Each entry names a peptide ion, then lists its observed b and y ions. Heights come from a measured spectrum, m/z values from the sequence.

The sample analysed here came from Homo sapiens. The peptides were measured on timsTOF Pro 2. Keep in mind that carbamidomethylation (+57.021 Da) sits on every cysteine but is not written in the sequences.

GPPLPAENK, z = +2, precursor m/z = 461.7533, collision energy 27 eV
252.134 <150> = b3;
365.218 <141> = b4;
390.198 <20> = y3;
461.235 <87> = y4;
462.271 <194> = b5;
533.308 <76> = b6;
558.288 <455> = y5;
671.372 <134> = y6;
768.425 <999> = y7

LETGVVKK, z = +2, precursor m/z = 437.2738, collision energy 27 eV
243.134 <318> = b2;
275.208 <27> = y2;
344.182 <75> = b3;
374.276 <247> = y3;
401.203 <97> = b4;
473.345 <162> = y4;
530.366 <199> = y5;
599.340 <99> = b6;
631.414 <999> = y6;
727.435 <65> = b7;
760.456 <674> = y7

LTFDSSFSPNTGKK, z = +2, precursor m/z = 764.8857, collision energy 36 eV
215.139 <368> = b2;
275.208 <270> = y2;
332.229 <394> = y3;
433.277 <240> = y4;
477.234 <402> = b4;
547.320 <267> = y5;
564.266 <150> = b5;
644.373 <695> = y6;
651.298 <199> = b6;
731.405 <999> = y7;
798.367 <38> = b7;
878.473 <582> = y8;
885.399 <184> = b8;
965.505 <398> = y9;
982.452 <184> = b9;
1052.537 <466> = y10;
1096.495 <210> = b10;
1167.564 <691> = y11;
1197.542 <38> = b11;
1254.564 <86> = b12;
1314.632 <203> = y12;
1415.680 <116> = y13

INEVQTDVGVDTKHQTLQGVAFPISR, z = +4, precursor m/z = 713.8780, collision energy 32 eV
357.177 <526> = b3;
375.235 <324> = y3;
456.245 <543> = b4;
472.288 <464> = y4;
619.356 <780> = y5;
685.352 <570> = b6;
690.393 <999> = y6;
768.886 <447> = b14++;
789.462 <193> = y7;
791.447 <508> = y14++;
841.970 <394> = y15++;
846.483 <815> = y8;
883.439 <245> = b16++;
899.484 <438> = y16++;
939.981 <210> = b17++;
974.542 <237> = y9;
977.529 <920> = y18++;
1027.063 <456> = y19++;
1084.577 <254> = y20++;
1117.574 <350> = b21++;
1191.108 <579> = b22++;
1453.791 <394> = y13

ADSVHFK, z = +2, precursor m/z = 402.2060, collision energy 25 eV
274.103 <410> = b3;
294.181 <326> = y2;
431.240 <999> = y3;
510.231 <337> = b5;
530.309 <500> = y4;
617.341 <758> = y5;
657.299 <123> = b6;
732.367 <988> = y6

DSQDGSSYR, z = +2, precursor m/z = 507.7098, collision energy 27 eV
203.066 <362> = b2;
338.182 <488> = y2;
425.214 <307> = y3;
446.152 <393> = b4;
512.246 <417> = y4;
569.268 <999> = y5;
684.295 <841> = y6;
812.353 <189> = y7

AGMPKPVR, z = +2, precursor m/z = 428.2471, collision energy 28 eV
371.240 <360> = y3;
499.335 <239> = y4;
596.388 <999> = y5;
681.375 <129> = b7;
727.428 <243> = y6;
784.450 <279> = y7

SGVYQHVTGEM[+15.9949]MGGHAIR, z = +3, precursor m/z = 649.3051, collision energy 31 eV
244.129 <341> = b3;
359.240 <175> = y3;
371.195 <508> = y7++;
407.193 <433> = b4;
436.717 <599> = b8++;
444.713 <833> = y8++;
496.299 <83> = y4;
509.234 <716> = y9++;
529.749 <475> = b10++;
535.251 <466> = b5;
537.745 <716> = y10++;
553.320 <782> = y5;
588.268 <816> = y11++;
603.266 <691> = b11++;
610.342 <999> = y6;
637.803 <741> = y12++;
672.310 <674> = b6;
697.297 <583> = b13++;
706.332 <575> = y13++;
741.382 <500> = y7;
770.361 <458> = y14++;
771.378 <575> = b7;
829.856 <450> = b16++;
851.893 <891> = y15++;
872.426 <408> = b8;
888.418 <682> = y8;
901.427 <541> = y16++;
929.448 <350> = b9;
929.938 <533> = y17++;
1017.460 <425> = y9;
1058.490 <233> = b10;
1074.482 <549> = y10;
1175.530 <466> = y11;
1205.526 <408> = b11;
1274.598 <325> = y12;
1336.566 <408> = b12;
1450.609 <208> = b14

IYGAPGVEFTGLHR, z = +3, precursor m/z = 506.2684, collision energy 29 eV
277.155 <140> = b2;
312.178 <219> = y2;
334.176 <147> = b3;
365.703 <207> = y6++;
405.213 <183> = b4;
425.262 <136> = y3;
430.225 <193> = y7++;
479.759 <126> = y8++;
482.283 <300> = y4;
502.266 <24> = b5;
508.270 <114> = y9++;
556.796 <999> = y10++;
559.287 <205> = b6;
583.331 <480> = y5;
592.315 <136> = y11++;
620.825 <295> = y12++;
658.356 <59> = b7;
702.357 <136> = y13++;
730.399 <894> = y6;
787.398 <126> = b8;
859.442 <578> = y7;
934.467 <24> = b9;
958.510 <107> = y8;
1015.532 <290> = y9;
1112.585 <188> = y10;
1183.622 <24> = y11

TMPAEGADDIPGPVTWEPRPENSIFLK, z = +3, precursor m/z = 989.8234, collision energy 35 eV
530.228 <594> = b5;
773.313 <273> = b8;
888.340 <462> = b9;
984.023 <811> = y17++;
1001.424 <509> = b10;
1155.499 <999> = b12;
1219.621 <622> = y22++;
1368.187 <754> = y25++;
1411.179 <481> = b26++

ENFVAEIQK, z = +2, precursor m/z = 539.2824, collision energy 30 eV
244.093 <94> = b2;
275.171 <283> = y2;
388.255 <110> = y3;
391.161 <126> = b3;
490.230 <212> = b4;
517.298 <249> = y4;
561.267 <92> = b5;
588.335 <999> = y5;
687.404 <744> = y6;
803.393 <114> = b7;
834.472 <224> = y7;
931.452 <179> = b8;
948.515 <130> = y8

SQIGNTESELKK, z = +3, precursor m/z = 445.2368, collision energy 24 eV
216.098 <212> = b2;
275.208 <19> = y2;
302.687 <284> = y5++;
329.182 <131> = b3;
367.208 <137> = y6++;
386.203 <72> = b4;
388.292 <117> = y3;
417.732 <159> = y7++;
474.753 <217> = y8++;
500.246 <172> = b5;
503.264 <754> = y9++;
517.334 <86> = y4;
559.806 <999> = y10++;
601.294 <112> = b6;
604.366 <515> = y5;
623.836 <86> = y11++;
733.409 <311> = y6;
834.457 <317> = y7;
948.500 <53> = y8;
1005.521 <211> = y9

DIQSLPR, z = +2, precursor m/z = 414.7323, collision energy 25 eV
229.118 <122> = b2;
272.172 <202> = y2;
357.177 <116> = b3;
385.256 <91> = y3;
444.209 <84> = b4;
472.288 <649> = y4;
600.346 <999> = y5;
713.430 <36> = y6